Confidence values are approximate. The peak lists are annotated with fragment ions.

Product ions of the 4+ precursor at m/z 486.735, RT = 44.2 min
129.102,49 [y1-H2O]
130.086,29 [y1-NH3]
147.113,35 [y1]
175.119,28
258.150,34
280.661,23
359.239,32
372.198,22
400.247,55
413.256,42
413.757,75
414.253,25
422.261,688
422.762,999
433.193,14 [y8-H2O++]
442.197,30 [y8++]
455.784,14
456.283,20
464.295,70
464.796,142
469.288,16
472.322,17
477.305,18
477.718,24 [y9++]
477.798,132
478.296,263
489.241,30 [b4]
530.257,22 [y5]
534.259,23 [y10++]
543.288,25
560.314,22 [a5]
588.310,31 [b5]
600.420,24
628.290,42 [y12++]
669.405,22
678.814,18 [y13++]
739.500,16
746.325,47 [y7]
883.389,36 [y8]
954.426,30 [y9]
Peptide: (+57.02)-STRSVTGMLAHTDNGPDK (prob. 0.35)
Measured neutral mass: 1942.911 Da

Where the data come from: Proteolytic enzyme: trypsin. Measured on Orbitrap Exploris 480 (HCD).